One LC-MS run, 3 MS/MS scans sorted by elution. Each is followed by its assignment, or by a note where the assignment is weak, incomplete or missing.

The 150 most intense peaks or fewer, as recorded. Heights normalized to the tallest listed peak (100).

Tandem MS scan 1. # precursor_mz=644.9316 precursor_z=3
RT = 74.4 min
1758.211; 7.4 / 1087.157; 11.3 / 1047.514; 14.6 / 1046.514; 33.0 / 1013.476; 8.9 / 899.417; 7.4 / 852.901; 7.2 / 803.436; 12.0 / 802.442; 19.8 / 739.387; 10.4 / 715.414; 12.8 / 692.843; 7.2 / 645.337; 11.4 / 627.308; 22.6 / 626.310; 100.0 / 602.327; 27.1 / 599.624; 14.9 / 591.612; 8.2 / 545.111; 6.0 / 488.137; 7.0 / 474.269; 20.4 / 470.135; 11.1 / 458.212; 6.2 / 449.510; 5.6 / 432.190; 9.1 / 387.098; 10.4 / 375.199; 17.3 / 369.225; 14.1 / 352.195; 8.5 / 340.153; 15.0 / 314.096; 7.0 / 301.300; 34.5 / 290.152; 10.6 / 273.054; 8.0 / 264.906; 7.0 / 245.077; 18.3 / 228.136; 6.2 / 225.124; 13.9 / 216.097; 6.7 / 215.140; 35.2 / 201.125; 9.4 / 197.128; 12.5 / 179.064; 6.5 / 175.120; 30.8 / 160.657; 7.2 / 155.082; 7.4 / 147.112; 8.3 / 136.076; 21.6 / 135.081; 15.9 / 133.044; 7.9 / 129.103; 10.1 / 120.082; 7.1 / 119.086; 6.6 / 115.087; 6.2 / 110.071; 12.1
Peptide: C(+39.99)ENTDPGYNC(+57.02)LPC(+57.02)PPR
Match confidence: 0.75
Not ruled out: none of these, 0.25
Assignments:
133.044 → immonium C(cam)
136.076 → immonium Y
175.120 → y1
273.054 → b2
352.195 → y3-NH3
369.225 → y3
387.098 → b3
432.190 → int. PGYN
470.135 → b4-H2O
626.310 → y5
627.308 → y5 isotope
739.387 → y6
899.417 → y7
1013.476 → y8

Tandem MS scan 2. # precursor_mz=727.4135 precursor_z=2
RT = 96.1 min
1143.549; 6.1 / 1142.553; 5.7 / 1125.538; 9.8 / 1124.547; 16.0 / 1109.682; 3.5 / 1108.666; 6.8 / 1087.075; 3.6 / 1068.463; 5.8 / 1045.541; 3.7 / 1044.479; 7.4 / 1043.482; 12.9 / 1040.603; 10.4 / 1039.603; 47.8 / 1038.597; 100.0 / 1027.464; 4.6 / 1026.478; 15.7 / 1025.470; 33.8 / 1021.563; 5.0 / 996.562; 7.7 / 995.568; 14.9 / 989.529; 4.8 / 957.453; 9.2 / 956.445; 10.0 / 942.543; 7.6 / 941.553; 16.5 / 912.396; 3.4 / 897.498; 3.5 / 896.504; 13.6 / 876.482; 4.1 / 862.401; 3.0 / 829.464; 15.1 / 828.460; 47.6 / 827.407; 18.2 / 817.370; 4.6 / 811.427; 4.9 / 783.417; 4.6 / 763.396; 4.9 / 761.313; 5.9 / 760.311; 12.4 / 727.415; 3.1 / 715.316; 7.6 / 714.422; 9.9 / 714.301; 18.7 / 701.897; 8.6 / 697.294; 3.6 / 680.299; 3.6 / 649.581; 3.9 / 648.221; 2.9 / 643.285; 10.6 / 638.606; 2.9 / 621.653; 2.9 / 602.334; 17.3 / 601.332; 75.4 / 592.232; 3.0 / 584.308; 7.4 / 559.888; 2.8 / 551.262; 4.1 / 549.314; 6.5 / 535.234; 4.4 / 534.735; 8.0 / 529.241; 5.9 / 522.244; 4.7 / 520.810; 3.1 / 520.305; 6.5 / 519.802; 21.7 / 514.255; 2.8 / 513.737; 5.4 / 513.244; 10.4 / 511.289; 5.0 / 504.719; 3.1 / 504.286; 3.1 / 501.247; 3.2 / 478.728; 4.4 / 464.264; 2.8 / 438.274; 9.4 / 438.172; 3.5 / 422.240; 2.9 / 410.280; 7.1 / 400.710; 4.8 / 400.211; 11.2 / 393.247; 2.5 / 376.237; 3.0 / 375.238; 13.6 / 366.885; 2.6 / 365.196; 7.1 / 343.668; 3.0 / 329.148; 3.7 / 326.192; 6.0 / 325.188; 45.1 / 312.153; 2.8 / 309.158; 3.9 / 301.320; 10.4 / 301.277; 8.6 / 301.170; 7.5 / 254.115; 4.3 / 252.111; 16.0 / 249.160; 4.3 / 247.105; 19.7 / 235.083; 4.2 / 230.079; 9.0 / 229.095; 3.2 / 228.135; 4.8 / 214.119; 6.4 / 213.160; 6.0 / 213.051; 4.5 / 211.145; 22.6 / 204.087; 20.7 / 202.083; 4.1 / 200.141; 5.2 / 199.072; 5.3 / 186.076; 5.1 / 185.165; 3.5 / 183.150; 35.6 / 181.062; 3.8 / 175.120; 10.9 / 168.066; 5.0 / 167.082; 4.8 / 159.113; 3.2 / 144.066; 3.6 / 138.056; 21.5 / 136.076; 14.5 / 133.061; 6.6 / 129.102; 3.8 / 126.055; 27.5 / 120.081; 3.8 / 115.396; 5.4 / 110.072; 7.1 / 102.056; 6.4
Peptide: GLQHLYALVLVNN
Match confidence: 0.80
Not ruled out: none of these, 0.20
Assignments:
110.072 → immonium H
133.061 → y1
136.076 → immonium Y
229.095 → y2-H2O
230.079 → y2-NH3
247.105 → y2
329.148 → y3-NH3
549.314 → b5
727.415 → prec^2+
783.417 → b7
896.504 → b8
995.568 → b9
1108.666 → b10

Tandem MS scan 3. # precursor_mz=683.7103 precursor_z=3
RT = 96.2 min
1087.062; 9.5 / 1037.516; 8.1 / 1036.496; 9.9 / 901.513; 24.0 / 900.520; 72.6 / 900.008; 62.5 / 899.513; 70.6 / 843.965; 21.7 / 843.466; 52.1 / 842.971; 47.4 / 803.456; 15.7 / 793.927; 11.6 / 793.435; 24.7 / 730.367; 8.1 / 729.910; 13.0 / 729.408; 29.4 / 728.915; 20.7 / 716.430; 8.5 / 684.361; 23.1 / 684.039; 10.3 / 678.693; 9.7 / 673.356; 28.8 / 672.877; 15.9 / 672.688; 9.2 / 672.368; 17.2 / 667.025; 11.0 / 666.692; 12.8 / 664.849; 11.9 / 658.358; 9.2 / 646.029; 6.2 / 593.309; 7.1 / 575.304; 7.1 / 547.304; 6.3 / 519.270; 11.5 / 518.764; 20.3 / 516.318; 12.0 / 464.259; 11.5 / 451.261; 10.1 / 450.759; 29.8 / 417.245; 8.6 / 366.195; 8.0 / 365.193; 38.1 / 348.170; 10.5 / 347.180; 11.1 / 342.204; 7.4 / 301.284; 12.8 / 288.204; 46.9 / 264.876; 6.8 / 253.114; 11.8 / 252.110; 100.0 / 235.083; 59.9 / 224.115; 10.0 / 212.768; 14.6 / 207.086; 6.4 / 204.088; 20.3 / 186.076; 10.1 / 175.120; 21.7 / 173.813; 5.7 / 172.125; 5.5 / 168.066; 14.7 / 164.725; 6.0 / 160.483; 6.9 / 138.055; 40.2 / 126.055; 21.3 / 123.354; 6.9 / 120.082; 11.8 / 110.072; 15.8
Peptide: unidentified

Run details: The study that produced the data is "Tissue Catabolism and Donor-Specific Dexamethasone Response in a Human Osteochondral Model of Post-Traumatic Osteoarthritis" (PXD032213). The material is from Homo sapiens. Proteins were digested with trypsin. The peptide ions were fragmented by HCD; the mass spectrometer was Q Exactive HF-X.